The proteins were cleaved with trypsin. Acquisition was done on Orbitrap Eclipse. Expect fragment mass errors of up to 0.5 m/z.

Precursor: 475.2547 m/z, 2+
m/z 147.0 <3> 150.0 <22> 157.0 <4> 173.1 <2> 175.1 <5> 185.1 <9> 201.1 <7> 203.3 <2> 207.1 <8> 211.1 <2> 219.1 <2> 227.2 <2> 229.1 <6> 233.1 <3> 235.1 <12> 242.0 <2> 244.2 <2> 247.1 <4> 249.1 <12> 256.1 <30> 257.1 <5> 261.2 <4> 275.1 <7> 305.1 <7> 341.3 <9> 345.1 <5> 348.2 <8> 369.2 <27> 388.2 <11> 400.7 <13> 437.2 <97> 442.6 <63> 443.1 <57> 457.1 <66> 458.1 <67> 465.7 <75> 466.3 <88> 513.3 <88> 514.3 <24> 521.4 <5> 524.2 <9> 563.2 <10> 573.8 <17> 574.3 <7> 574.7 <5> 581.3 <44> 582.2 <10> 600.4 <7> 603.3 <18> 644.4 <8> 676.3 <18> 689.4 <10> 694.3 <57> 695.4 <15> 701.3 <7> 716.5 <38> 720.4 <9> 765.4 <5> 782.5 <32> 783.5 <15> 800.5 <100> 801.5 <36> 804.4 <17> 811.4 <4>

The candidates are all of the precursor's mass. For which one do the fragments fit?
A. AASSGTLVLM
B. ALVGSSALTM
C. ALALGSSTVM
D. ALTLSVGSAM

Final answer: C, ALALGSSTVM. The b and y ions that match come to 3 for A, 5 for B, 14 for C and 4 for D.

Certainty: secure, 99%
Fragment assignments:
* 150.0 = y1
* 157.0 = a2
* 185.1 = b2
* 249.1 = y2
* 256.1 = b3
* 341.3 = a4
* 369.2 = b4
* 437.2 = y4
* 466.3 = p-H2O(2+)
* 513.3 = b6
* 514.3 = b6 M+1
* 524.2 = y5
* 563.2 = y6-H2O
* 581.3 = y6
* 582.2 = y6 M+1
* 600.4 = b7
* 676.3 = y7-H2O
* 694.3 = y7
* 695.4 = y7 M+1
* 701.3 = b8
* 765.4 = y8
* 800.5 = b9
* 801.5 = b9 M+1